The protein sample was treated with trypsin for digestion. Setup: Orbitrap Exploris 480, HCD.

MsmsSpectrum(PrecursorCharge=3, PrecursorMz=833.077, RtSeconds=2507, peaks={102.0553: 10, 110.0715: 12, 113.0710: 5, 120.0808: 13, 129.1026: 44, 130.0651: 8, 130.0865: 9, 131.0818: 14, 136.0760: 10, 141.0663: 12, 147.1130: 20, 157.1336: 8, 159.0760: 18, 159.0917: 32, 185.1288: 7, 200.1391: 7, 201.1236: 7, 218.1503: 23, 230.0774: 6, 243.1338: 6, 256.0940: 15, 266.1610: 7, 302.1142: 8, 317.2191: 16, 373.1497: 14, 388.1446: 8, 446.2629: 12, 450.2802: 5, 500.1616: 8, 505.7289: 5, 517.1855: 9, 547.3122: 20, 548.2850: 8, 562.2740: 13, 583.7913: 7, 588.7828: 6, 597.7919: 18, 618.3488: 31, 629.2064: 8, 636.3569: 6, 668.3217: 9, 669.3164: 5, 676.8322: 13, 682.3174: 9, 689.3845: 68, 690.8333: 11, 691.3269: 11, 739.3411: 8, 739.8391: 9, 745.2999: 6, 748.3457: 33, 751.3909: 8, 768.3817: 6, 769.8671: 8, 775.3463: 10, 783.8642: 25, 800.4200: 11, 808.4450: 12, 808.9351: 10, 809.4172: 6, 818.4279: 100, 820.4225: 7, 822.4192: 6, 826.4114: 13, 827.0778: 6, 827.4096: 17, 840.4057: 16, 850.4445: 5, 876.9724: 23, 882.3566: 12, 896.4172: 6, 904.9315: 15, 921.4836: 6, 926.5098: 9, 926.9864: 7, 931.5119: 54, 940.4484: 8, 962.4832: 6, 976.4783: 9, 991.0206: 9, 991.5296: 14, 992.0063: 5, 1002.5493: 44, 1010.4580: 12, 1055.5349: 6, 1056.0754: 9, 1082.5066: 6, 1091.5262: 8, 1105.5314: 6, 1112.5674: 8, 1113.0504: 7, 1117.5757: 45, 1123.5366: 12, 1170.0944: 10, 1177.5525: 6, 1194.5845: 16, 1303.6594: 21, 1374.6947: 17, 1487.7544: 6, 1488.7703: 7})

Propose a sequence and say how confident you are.
GTDNEEVHKLAWDALEAATEVAK
Confidence: 0.99

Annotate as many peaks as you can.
{"imm(E)": 102.06, "imm(H)": 110.07, "y1-H2O+": 129.10, "y1-NH3+": 130.09, "a2+": 131.08, "b2-H2O+": 141.07, "y1+": 147.11, "int LA-CO": 157.13, "b2+": 159.08, "imm(W)": 159.09, "int LA": 185.13, "y2-H2O+": 200.14, "y2-NH3+": 201.12, "y2+": 218.15, "int DN": 230.08, "int LE": 243.13, "b3-H2O+": 256.09, "int HK": 266.16, "int WD": 302.11, "y3+": 317.22, "int AWD": 373.15, "b4+": 388.14, "y4+": 446.26, "int HKLA": 450.28, "b5-NH3+": 500.16, "b9++": 505.73, "b5+": 517.19, "y5+": 547.31, "b10++": 562.27, "b11-H2O++": 588.78, "b11++": 597.79, "y6+": 618.35, "b6-NH3+": 629.21, "b12-NH3++": 682.32, "y7+": 689.38, "b12++": 690.83, "b13-H2O++": 739.34, "b13-NH3++": 739.84, "b7+": 745.30, "b13++": 748.35, "b14-NH3++": 775.35, "b14++": 783.86, "y8-H2O+": 800.42, "y15++": 808.45, "y8+": 818.43, "prec-H2O+++": 827.08, "prec-NH3+++": 827.41, "b15++": 840.41, "y16++": 876.97, "b8+": 882.36, "b16-NH3++": 896.42, "b16++": 904.93, "y17++": 926.51, "y9+": 931.51, "b17++": 940.45, "y18++": 991.02, "y18++ isotope": 991.53, "y10+": 1002.55, "b9+": 1010.46, "y19++": 1055.53, "b20-NH3++": 1082.51, "b10-H2O+": 1105.53, "y20++": 1112.57, "y11+": 1117.58, "b10+": 1123.54, "y21++": 1170.09, "b11-NH3+": 1177.55, "b11+": 1194.58, "y12+": 1303.66, "y13+": 1374.69}

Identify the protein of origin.
Fructose-1,6-bisphosphate aldolase/phosphatase (fbp, Q6M0F4, Methanococcus maripaludis), residues 64 to 86.

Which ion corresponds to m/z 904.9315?
m/z 904.9315: b16++, the first 16 residues (GTDNEEVHKLAWDALE), charge 2+.

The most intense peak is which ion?
The identity of the m/z 818.4279 peak is y8+: the last 8 residues (EAATEVAK), charge 1+.